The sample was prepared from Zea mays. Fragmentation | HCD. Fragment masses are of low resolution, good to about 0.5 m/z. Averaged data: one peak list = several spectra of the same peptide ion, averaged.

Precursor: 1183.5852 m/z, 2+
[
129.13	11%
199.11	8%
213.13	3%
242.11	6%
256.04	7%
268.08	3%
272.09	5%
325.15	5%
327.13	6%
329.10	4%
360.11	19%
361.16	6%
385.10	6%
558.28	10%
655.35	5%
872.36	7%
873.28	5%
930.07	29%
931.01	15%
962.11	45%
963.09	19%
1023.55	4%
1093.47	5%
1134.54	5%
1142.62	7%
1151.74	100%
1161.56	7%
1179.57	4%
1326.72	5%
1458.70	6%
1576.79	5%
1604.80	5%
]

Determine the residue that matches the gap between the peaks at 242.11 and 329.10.
The gap amounts to 86.99; the matching residue is serine (S) at residue mass 87.03.

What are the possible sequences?
AGLSDPNRPIASFMFM(ox)GPTGVGK (good); alternatively AGLSDPNRPIASFM(ox)FMGPTGVGK (speculative)
Localization is not certain.

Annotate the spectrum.
b2 or y1-H2O (129.13) | b3 (242.11) | b4 (329.10) | y4 (360.11) | y4 isotope (361.16) | y6 (558.28) | b7 (655.35) | y18^2 (962.11) | b12-H2O (1161.56) | b12 (1179.57) | b13 (1326.72) | y14 (1458.70) | a15 (1576.79) | b15 (1604.80)

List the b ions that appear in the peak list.
b3, b4, b7, b12, b13 and b15.

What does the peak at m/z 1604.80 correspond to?
It is b15 at m/z 1604.80: the first 15 residues (AGLSDPNRPIASFMF), charge 1+.

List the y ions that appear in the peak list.
y4, y6, y14 and y18.